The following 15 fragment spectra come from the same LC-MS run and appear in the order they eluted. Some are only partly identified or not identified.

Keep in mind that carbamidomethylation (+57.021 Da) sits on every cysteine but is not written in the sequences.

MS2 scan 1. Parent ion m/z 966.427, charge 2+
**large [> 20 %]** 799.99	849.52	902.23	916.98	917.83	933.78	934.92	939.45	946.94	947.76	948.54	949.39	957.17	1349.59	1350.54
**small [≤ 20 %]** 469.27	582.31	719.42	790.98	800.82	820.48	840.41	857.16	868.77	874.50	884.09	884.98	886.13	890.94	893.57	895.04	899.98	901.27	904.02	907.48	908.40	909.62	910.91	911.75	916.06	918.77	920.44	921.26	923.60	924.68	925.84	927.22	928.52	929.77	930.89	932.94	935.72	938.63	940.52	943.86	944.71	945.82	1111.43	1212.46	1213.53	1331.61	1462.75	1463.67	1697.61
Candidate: SMLHIHTACEECEVSK via the M+1 peak
Reliability: 0.90
Other candidates: -
Modified residues: only the fixed ones; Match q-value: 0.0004; From protein: Tr-type G domain-containing protein (CHLRE_06g284750v5, A0A2K3DPW5)
Assignments: [(1349.59, "y11"), (1350.54, "y11 M+1"), (957.17, "precursor-H2O++"), (1212.46, "y10"), (1462.75, "y12"), (820.48, "b7"), (1111.43, "y9"), (1213.53, "y10 M+1"), (582.31, "b5"), (469.27, "b4"), (1463.67, "y12 M+1"), (1697.61, "b14"), (719.42, "b6"), (1331.61, "y11-H2O"), (857.16, "y14++")]

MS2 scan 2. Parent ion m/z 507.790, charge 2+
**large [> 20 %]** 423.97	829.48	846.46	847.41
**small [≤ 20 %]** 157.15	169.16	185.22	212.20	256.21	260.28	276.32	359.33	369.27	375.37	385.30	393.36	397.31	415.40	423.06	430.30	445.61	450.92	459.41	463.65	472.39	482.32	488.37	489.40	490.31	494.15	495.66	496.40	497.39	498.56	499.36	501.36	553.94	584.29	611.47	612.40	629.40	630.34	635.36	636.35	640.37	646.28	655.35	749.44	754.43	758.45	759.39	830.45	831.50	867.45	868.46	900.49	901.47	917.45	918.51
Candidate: PAPNFIVTR
Reliability: 0.99
Other candidates: -
Modified residues: none; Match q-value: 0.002; From protein: Importin subunit alpha (CHLRE_04g215850v5, A8J9Q1)
Assignments: [(423.97, "y7++"), (846.46, "y7"), (847.41, "y7 M+1"), (829.48, "y7-NH3"), (498.56, "precursor-H2O++"), (830.45, "y7-NH3 M+1"), (459.41, "y8++"), (635.36, "y5"), (488.37, "y4"), (169.16, "b2"), (900.49, "y8-NH3"), (749.44, "y6"), (636.35, "y5 M+1"), (901.47, "y8-NH3 M+1")]

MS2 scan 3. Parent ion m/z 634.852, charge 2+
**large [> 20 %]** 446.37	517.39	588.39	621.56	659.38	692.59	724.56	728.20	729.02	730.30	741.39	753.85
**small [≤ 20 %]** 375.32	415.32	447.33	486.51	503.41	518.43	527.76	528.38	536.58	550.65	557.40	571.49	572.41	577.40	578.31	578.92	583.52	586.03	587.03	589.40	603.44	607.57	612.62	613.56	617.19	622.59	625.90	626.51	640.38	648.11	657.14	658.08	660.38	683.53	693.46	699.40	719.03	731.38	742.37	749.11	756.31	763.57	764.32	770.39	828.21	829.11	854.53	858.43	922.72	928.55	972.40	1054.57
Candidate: LTAEITHNLTR
Reliability: 0.99
Other candidates: -
Modified residues: none; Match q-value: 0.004; From protein: COP-II coat subunit (CHLRE_02g091150v5, A0A2K3E191)
Assignments: [(741.39, "y6"), (527.76, "y9++"), (625.90, "precursor-H2O++"), (854.53, "y7"), (578.31, "y10++"), (528.38, "b5"), (742.37, "y6 M+1"), (503.41, "y4"), (1054.57, "y9"), (415.32, "b4"), (640.38, "y5")]

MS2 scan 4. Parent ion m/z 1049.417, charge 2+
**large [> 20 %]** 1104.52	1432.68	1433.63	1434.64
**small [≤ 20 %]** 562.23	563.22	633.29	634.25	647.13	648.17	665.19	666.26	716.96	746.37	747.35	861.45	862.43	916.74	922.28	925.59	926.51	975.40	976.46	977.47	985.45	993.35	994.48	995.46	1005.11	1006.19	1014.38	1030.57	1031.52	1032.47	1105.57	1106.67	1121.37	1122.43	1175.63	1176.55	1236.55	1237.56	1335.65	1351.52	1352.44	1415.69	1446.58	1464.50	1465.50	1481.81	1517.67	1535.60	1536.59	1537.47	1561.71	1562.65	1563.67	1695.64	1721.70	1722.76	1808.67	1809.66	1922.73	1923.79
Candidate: SCGACEPCAGADDLACINR via the M+1 peak
Reliability: 0.99
Other candidates: -
Modified residues: only the fixed ones; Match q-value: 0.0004; From protein: procollagen-proline 4-dioxygenase (CHLRE_04g217931v5, A0A2K3DTH5)
Assignments: [(1432.68, "y13"), (1433.63, "y13 M+1"), (1104.52, "y10"), (861.45, "y7"), (993.35, "b9"), (976.46, "y8"), (1561.71, "y14"), (633.29, "y5"), (562.23, "y4"), (1105.57, "y10 M+1"), (746.37, "y6"), (1535.60, "b15"), (925.59, "y17++"), (665.19, "b6"), (1175.63, "y11"), (647.13, "b6-H2O"), (1562.65, "y14 M+1"), (1464.50, "b14"), (716.96, "y13++"), (994.48, "b9 M+1"), (1536.59, "b15 M+1"), (1176.55, "y11 M+1"), (1808.67, "b17"), (1809.66, "b17 M+1"), (1236.55, "b12"), (862.43, "y7 M+1"), (1121.37, "b11"), (975.40, "b9-H2O"), (922.28, "b8"), (1351.52, "b13"), (977.47, "y8 M+1"), (1721.70, "y15"), (1335.65, "y12"), (1923.79, "b18 M+1"), (1465.50, "b14 M+1"), (1722.76, "y15 M+1"), (563.22, "y4 M+1"), (1695.64, "b16"), (1352.44, "b13 M+1"), (1415.69, "y13-NH3"), (634.25, "y5 M+1"), (747.35, "y6 M+1"), (1922.73, "b18"), (1517.67, "b15-H2O"), (1122.43, "b11 M+1"), (1237.56, "b12 M+1"), (1446.58, "b14-H2O"), (666.26, "b6 M+1")]

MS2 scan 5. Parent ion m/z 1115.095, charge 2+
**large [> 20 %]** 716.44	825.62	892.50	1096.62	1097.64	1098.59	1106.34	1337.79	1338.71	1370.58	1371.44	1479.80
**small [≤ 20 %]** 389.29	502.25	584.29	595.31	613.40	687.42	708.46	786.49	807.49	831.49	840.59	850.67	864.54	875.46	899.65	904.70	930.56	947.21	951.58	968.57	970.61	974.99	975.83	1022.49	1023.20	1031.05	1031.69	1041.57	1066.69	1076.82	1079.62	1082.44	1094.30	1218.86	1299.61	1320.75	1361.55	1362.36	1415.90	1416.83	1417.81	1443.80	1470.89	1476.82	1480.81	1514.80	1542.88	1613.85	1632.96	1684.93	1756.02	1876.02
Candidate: PAPAGGEGVRPQAAAIVAAAGQGGR
Reliability: 0.99
Other candidates: -
Modified residues: none; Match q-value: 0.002; From protein: Copper-containing nitrite reductase (CHLRE_08g360550v5, A0A2K3DGH0)
Assignments: [(825.62, "y18++"), (1337.79, "y15"), (1338.71, "y15 M+1"), (1106.34, "precursor-H2O++"), (892.50, "b10"), (1041.57, "y12"), (970.61, "y11"), (1476.82, "y16-NH3"), (807.49, "b18++"), (1031.05, "y23++"), (687.42, "y8"), (1542.88, "b17"), (786.49, "y9"), (1756.02, "b20"), (1684.93, "b19"), (1613.85, "b18"), (1632.96, "y18-NH3"), (899.65, "y10"), (1443.80, "b16"), (708.46, "a9"), (1066.69, "y24++"), (1876.02, "y21-NH3"), (864.54, "a10"), (1320.75, "y15-NH3"), (1514.80, "a17"), (1415.90, "a16"), (875.46, "b10-NH3"), (947.21, "y21++")]

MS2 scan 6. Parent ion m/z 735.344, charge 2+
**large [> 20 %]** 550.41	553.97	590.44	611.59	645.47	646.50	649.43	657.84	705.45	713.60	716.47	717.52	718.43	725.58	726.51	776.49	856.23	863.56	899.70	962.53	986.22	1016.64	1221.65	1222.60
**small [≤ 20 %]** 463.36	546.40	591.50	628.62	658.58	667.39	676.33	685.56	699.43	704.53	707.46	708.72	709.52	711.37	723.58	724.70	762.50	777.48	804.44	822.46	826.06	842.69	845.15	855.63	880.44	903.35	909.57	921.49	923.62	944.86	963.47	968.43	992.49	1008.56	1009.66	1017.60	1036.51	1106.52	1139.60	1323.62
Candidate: TFDGSWADRWTK
Reliability: 0.99
Other candidates: -
Modified residues: none; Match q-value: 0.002; From protein: Calreticulin (Q9STD3)
Assignments: [(553.97, "y9++"), (590.44, "y4"), (726.51, "precursor-H2O++"), (776.49, "y6"), (611.59, "y10++"), (962.53, "y7"), (1222.60, "b10"), (705.45, "y5"), (1221.65, "y10"), (1106.52, "y9"), (1323.62, "b11"), (880.44, "b8"), (777.48, "y6 M+1"), (1008.56, "a9"), (963.47, "y7 M+1"), (1036.51, "b9"), (591.50, "y4 M+1"), (676.33, "b6-H2O")]

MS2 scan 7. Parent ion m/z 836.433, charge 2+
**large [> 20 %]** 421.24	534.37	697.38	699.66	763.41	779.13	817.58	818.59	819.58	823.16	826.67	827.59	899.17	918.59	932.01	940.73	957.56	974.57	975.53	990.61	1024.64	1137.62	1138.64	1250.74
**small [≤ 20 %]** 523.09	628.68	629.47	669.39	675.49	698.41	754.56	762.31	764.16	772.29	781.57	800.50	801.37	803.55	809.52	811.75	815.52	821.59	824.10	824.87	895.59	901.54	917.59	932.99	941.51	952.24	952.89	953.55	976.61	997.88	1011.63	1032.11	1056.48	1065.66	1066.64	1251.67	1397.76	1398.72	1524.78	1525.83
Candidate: CLFLYGNQTSQVIK via the M+1 peak
Reliability: 0.98
Other candidates: -
Modified residues: only the fixed ones; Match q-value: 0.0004; From protein: Ribosome production factor 2 homolog (CHLRE_03g197000v5, A8IWU0)
Assignments: [(957.56, "y9-NH3"), (974.57, "y9"), (1137.62, "y10"), (975.53, "y9 M+1"), (1138.64, "y10 M+1"), (421.24, "b3"), (826.67, "precursor-H2O++"), (1250.74, "y11"), (697.38, "b5"), (699.66, "y12++"), (534.37, "b4"), (917.59, "y8"), (803.55, "y7"), (1251.67, "y11 M+1"), (669.39, "a5"), (1525.83, "b13 M+1"), (1524.78, "b13"), (675.49, "y6"), (1397.76, "y12"), (1398.72, "y12 M+1"), (698.41, "b5 M+1")]

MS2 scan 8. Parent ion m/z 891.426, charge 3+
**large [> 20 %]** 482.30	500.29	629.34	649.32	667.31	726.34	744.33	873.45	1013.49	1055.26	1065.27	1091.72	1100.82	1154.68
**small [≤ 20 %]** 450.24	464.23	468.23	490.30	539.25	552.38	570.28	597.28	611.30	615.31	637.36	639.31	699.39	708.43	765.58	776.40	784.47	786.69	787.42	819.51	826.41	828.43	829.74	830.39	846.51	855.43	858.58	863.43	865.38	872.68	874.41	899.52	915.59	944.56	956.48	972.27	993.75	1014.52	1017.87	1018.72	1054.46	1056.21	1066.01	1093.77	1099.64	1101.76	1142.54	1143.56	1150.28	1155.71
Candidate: LGMAVAGEIKEPGYLEGGDFFPMSR via the M+1 peak
Reliability: 0.90
Other candidates: -
Modified residues: none; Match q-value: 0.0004; From protein: Arginine deiminase (CHLRE_08g360350v5, A0A2K3DGF0)
Assignments: [(1100.82, "y20++"), (1065.27, "y19++"), (1013.49, "y9"), (1091.72, "b21++ or y20-H2O++"), (972.27, "y17++"), (490.30, "y4"), (858.58, "b17++"), (765.58, "b15++"), (637.36, "y5"), (1099.64, "b11"), (1014.52, "y9 M+1"), (1150.28, "y21++"), (899.52, "y7"), (956.48, "y8"), (1142.54, "y10"), (915.59, "y16++"), (1143.56, "y10 M+1"), (944.56, "b19++"), (1017.87, "b20++"), (450.24, "y7++"), (784.47, "y6")]

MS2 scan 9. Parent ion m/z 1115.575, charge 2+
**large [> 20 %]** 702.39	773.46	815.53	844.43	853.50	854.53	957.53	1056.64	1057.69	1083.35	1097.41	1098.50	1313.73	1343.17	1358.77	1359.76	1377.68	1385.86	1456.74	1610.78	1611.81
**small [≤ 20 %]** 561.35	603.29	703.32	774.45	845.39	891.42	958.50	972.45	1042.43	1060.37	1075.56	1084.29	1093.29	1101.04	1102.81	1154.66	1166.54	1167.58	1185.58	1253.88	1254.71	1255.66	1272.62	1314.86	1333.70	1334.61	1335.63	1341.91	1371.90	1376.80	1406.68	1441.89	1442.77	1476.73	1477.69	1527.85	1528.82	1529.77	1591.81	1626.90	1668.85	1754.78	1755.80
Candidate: GVTAVCLSADQAVLAAVQGGEGR via the M+1 peak
Reliability: 0.99
Other candidates: -
Modified residues: only the fixed ones; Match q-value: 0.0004; From protein: Uncharacterized protein (CHLRE_07g313500v5, A0A2K3DIH9)
Assignments: [(773.46, "y8"), (957.53, "y10"), (702.39, "y7"), (844.43, "y9"), (1056.64, "y11"), (1456.74, "b15"), (1385.86, "b14"), (1527.85, "b16"), (1272.62, "b13"), (1626.90, "b17"), (1528.82, "y16"), (958.50, "y10 M+1"), (1529.77, "y16 M+1"), (774.45, "y8 M+1"), (845.39, "y9 M+1"), (1442.77, "y15 M+1"), (603.29, "y6"), (1254.71, "b13-H2O"), (1441.89, "y15"), (703.32, "y7 M+1")]

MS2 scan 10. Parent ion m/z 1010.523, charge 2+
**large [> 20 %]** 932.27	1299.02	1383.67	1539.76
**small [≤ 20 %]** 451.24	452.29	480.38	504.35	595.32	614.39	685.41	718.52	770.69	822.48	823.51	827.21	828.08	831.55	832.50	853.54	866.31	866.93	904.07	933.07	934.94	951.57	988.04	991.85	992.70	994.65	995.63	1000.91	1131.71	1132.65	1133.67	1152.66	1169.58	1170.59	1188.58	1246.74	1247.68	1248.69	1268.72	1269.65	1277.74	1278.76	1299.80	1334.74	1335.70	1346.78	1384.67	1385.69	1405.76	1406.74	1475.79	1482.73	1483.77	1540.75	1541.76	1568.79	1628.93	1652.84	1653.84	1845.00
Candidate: VLTTEEVDHYLTIISER via the M+2 peak
Reliability: 0.70
Other candidates: GPSGGGGGGAPAGGGVLAGAPASALR via the M+1 peak [0.10]
More than one sequence is compatible with the scan.
Assignments under the best match: [(1383.67, "b12-H2O"), (1384.67, "b12-H2O M+1"), (1169.58, "b10-H2O"), (1131.71, "y9"), (1246.74, "y10"), (1170.59, "b10-H2O M+1"), (994.65, "y8"), (831.55, "y7"), (718.52, "y6"), (504.35, "y4")]

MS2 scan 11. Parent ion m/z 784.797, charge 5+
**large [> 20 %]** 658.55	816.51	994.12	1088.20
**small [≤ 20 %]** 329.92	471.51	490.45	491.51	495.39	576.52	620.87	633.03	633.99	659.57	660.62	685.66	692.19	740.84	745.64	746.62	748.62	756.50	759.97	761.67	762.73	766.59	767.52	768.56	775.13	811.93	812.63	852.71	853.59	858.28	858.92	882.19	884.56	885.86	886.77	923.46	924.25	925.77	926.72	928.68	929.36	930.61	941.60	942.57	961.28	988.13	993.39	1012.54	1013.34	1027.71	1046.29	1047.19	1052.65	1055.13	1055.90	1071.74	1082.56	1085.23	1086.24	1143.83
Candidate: AHPAIPAPEGPLLVCILDGFGENEYKDEFNAVHVAK via the M+2 peak
Reliability: 0.85
Other candidates: -
Modified residues: only the fixed ones; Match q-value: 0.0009
Assignments: [(658.55, "b7"), (1012.54, "y27+++"), (993.39, "y26+++"), (930.61, "b26+++"), (885.86, "y23+++ or y8"), (659.57, "b7 M+1"), (490.45, "b5"), (941.60, "b10"), (1085.23, "y19++"), (925.77, "y16++"), (1027.71, "y18++"), (633.03, "b13++"), (884.56, "b9"), (471.51, "b10++"), (491.51, "b5 M+1"), (942.57, "b10 M+1")]

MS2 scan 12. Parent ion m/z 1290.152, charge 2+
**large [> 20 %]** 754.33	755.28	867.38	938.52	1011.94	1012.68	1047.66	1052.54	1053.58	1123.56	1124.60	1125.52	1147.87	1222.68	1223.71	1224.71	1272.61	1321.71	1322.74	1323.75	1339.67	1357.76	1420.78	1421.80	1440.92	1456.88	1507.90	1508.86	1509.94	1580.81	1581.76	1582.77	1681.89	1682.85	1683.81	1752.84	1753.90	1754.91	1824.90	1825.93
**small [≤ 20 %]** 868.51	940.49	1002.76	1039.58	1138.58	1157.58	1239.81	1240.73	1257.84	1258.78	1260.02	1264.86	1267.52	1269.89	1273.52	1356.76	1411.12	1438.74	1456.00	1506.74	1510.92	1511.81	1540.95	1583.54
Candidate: VWLSAPTAATCVVVAN[+0.9840]AISESEFR
Reliability: 0.65
Other candidates: VWLSAPTAATCVVVANAISESEFR via the M+1 peak [0.25]
Either deamidation, or the instrument picked a heavier isotope.
From protein: Ribosomal RNA-processing protein 40 (CHLRE_07g319900v5, A8I6W9)
Assignments under the best match: [(1223.71, "y11"), (1124.60, "y10"), (1753.90, "y16"), (1682.85, "y15"), (1322.74, "y12"), (1011.94, "y19++"), (754.33, "y6"), (1582.77, "y14 M+1"), (1754.91, "y16 M+1"), (1053.58, "y9"), (1581.76, "y14"), (1825.93, "b18"), (1683.81, "y15 M+1"), (1224.71, "y11 M+1"), (755.28, "y6 M+1"), (938.52, "y8"), (1421.80, "y13"), (1147.87, "y22++"), (1824.90, "y17"), (1047.66, "y20++"), (867.38, "y7"), (1125.52, "y10 M+1"), (1323.75, "y12 M+1"), (1356.76, "b13")]

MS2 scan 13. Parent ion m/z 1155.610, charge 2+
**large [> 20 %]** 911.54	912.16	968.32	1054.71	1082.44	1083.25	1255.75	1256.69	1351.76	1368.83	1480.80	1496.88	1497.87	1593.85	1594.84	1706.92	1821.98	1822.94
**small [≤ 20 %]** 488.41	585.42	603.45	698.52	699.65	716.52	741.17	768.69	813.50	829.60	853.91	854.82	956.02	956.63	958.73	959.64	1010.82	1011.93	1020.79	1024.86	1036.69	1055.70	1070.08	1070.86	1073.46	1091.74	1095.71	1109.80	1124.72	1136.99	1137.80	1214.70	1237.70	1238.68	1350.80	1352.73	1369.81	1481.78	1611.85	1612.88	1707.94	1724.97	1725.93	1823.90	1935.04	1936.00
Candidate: AVVEGELDKICHEILDLLDK via the M+1 peak
Reliability: 0.99
Other candidates: -
Modified residues: only the fixed ones; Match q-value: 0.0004; From protein: 14-3-3-like protein (erb14, Q7X7A7)
Assignments: [(1082.44, "b19++"), (1821.98, "b16"), (1496.88, "y12"), (1255.75, "y10"), (1822.94, "b16 M+1"), (968.32, "b17++"), (911.54, "b16++"), (1368.83, "y11"), (1497.87, "y12 M+1"), (1593.85, "b14"), (1054.71, "b10"), (1706.92, "b15"), (1351.76, "b12"), (1480.80, "b13"), (1256.69, "y10 M+1"), (1594.84, "b14 M+1"), (1369.81, "y11 M+1"), (488.41, "y4"), (1095.71, "y9"), (1024.86, "b18++"), (1611.85, "y13"), (1350.80, "y11-H2O"), (956.02, "y16++"), (716.52, "y6"), (1612.88, "y13 M+1"), (1481.78, "b13 M+1"), (958.73, "y8"), (1238.68, "y10-NH3"), (813.50, "b8"), (1070.08, "y18++"), (1020.79, "y17++"), (1055.70, "b10 M+1"), (1237.70, "y10-H2O"), (1036.69, "b10-H2O"), (829.60, "y7"), (741.17, "b13++"), (603.45, "y5"), (1352.73, "b12 M+1"), (1935.04, "b17"), (1724.97, "y14"), (1936.00, "b17 M+1"), (959.64, "y8 M+1"), (585.42, "b6"), (1725.93, "y14 M+1"), (1214.70, "b11"), (698.52, "b7 or y6-H2O")]

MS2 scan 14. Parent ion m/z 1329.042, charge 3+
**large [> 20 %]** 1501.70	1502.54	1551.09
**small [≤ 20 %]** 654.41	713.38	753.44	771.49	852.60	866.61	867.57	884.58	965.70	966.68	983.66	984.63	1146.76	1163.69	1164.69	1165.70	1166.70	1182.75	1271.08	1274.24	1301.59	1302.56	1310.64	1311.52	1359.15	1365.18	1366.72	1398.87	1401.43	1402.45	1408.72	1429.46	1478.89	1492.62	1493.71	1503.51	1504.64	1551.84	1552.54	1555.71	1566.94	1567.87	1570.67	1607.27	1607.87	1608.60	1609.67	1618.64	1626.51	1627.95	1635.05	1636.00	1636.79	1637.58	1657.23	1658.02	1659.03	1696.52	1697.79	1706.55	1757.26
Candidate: LATGETVVLVPTSDPLFEGFTGADGIHIVGVNFPTLTAK via the M+1 peak
Reliability: 0.70
Other candidates: LATGETVVLVPTSDPLFEGFTGADGIHIVGVN[+0.9840]FPTLTAK [0.20]
Either deamidation, or the instrument picked a heavier isotope.
From protein: Pyruvate kinase (CHLRE_03g144847v5, A0A2K3DV78)
Assignments under the best match: [(1501.70, "y29++"), (1551.09, "y30++"), (1657.23, "y32++"), (1301.59, "y25++"), (1607.27, "y31++"), (983.66, "b10"), (965.70, "b10-H2O"), (866.61, "b9-H2O"), (966.68, "b10-H2O M+1"), (1402.45, "y27++"), (884.58, "b9"), (984.63, "b10 M+1"), (753.44, "b8-H2O"), (1566.94, "y15"), (1757.26, "y34++"), (1567.87, "y15 M+1"), (867.57, "b9-H2O M+1")]

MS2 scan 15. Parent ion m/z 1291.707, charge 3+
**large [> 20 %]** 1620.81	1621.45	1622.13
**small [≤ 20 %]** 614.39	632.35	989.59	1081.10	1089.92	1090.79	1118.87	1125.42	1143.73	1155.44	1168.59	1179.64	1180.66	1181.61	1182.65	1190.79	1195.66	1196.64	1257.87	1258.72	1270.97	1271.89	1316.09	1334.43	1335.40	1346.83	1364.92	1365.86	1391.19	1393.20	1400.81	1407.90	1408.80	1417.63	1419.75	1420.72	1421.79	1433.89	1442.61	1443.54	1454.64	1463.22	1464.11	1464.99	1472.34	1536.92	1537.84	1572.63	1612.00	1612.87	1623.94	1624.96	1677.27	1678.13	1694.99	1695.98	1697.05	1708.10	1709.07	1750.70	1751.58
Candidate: GGADAFLPAFSGCDAVVIATSGVPVLKPLSLIPVFWAK via the M+2 peak
Reliability: 0.70
Other candidates: -
Assignments: [(1620.81, "y31++"), (1463.22, "y28++"), (1180.66, "b25++"), (1677.27, "y32++"), (1118.87, "y21++"), (1708.10, "y15"), (1709.07, "y15 M+1"), (1750.70, "y33++"), (614.39, "b7-H2O")]

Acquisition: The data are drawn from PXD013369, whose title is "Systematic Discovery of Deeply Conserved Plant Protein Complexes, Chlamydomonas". The biological source of the sample is Chlamydomonas reinhardtii. Conditions of this sample: run type: fraction series; material: whole cells; fraction: 50. Digestion of the proteins employed trypsin. Fragmented by CID. Low-resolution MS/MS; allow 0.5 m/z on fragment masses.